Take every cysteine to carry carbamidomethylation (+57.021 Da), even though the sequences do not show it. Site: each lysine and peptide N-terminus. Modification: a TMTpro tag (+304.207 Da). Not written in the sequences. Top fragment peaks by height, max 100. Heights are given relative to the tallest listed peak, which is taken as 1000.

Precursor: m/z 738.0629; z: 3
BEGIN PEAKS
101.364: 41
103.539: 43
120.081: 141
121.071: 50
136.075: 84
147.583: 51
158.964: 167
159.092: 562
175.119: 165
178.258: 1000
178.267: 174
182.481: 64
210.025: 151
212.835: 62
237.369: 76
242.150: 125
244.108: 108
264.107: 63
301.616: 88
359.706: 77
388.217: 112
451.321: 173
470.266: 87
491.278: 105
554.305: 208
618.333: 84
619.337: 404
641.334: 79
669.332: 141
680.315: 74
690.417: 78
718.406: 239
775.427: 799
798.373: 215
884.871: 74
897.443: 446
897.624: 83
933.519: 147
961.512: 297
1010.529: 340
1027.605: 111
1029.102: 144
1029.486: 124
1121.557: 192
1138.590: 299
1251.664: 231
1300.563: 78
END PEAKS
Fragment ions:
ion	m/z
y1	175.12
y4	554.31
y5	669.33
y6	798.37
y7	897.44
y8	1010.53
y9	1138.59
y10	1251.66
b2	491.28
b3	619.34
b4	718.41
b5	775.43
b6	961.51
y9-NH3	1121.56
int IQ	242.15
int GW	244.11
immonium W	159.09
First choice: DAQVGWIQIVEDLHER (prob. 0.99)
Modified residues: only the fixed ones
Monoisotopic mass: 2211.1609 Da
Share of listed intensity explained: 56%
Bond coverage: 12 of 15
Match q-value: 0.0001
Protein match: Rab3 GTPase-activating protein non-catalytic subunit (Rab3gap2, Q8BMG7)
Species: Mus musculus
Observed mass: 2211.167 Da

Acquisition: The sample originates from Mus musculus. Conditions of this sample: material: heart. Cleavage enzyme: trypsin. Instrument = Orbitrap Fusion Lumos; fragmentation = HCD.